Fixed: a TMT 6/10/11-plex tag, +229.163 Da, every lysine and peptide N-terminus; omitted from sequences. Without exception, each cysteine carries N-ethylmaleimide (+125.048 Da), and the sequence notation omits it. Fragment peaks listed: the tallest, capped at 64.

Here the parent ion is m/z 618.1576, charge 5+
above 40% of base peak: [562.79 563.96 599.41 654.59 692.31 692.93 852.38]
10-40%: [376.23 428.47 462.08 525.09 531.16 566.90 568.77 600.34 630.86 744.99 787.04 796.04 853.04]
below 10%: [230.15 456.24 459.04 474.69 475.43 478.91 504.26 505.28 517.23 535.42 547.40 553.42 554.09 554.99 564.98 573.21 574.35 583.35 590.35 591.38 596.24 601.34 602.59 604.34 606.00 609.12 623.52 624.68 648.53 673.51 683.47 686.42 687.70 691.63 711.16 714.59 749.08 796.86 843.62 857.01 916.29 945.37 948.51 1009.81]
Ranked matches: {"FGLDLKLEDTLWAGLTDQHVK": "99%"}
Elemental formula: C134[13C]12H231N30[15N]3O39 | Theoretical neutral mass: 3085.7421 Da | Precursor mass error: +3.1 ppm | Share of listed intensity explained: 45% | Bond coverage: 12 of 20 | Source protein: 3-ketoacyl-CoA thiolase, mitochondrial (Acaa2, Q8BWT1) | Location: 138-158 | Organism: Mus musculus | Observed mass: 3085.752 Da
Explained peaks: 563.96 = y8^2; 692.31 = y10^2; 599.41 = y9^2; 852.38 = b11^2; 796.04 = b10^2; 462.08 = y10^3; 376.23 = y1; 787.04 = b10-18^2; 428.47 = y5^2; 566.90 = b6^2; 478.91 = y6^2; 535.42 = y7^2; 857.01 = y13^2; 749.08 = y11^2; 547.40 = b3; 475.43 = y2; 1009.81 = b14^2

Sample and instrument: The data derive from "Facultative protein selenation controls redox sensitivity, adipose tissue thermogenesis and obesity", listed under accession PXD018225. Species: Mus musculus. Enzymatic digestion was performed using trypsin. Run on LTQ Orbitrap Velos, fragmented with CID. MS2 resolution: low (0.5 m/z tolerance).